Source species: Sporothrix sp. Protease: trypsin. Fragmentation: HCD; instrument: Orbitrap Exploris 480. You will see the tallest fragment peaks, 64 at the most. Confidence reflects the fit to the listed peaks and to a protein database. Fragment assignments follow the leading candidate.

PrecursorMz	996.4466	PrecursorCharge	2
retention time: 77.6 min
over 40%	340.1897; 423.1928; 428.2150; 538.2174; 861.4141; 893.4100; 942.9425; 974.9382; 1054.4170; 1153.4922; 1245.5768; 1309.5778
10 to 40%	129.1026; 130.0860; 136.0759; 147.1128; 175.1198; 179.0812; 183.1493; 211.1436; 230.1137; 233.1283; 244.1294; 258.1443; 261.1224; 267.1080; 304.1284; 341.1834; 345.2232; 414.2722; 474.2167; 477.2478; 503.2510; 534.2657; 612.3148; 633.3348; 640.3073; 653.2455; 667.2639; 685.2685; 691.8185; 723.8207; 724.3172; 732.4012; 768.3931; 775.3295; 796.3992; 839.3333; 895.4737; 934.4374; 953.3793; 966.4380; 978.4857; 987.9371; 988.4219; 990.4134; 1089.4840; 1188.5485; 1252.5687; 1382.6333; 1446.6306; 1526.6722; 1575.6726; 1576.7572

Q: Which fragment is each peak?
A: y1 +K 147.1128, y3 +M[Oxidation]E 423.1928, y4 +D 538.2174, y5 +D 653.2455, y6 +W 839.3333, y7 +N 953.3793, y8 +T 1054.4170, y9 +V 1153.4922, y10 +V 1252.5687, y11 +G 1309.5778, y12 +H 1446.6306, y12^2 723.8207, y13 +E 1575.6726, y15^2 +PI 893.4100, b2 +[Carbamyl]-YP 304.1284, y1-H2O 129.1026, y1-NH3 130.0860, y2-H2O 258.1443, y4-CH4SO 474.2167, y6-CH4SO 775.3295, y8-CH4SO 990.4134, y9-CH4SO 1089.4840, y10-CH4SO 1188.5485, y11-CH4SO 1245.5768, y12-CH4SO 1382.6333, y12-CH4SO^2 691.8185, y15-CH4SO^2 861.4141, a1 179.0812, p-NH3^2 987.9371, PIE internal 340.1897, PIEH internal 477.2478, PIEHG internal 534.2657, PIEHGV internal 633.3348, Y immonium 136.0759, y12^2 13C 724.3172

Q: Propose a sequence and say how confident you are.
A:
1. [Carbamyl]-YPIEHGVVTNWDDM[Oxidation]EK (0.85)

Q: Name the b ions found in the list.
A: b2.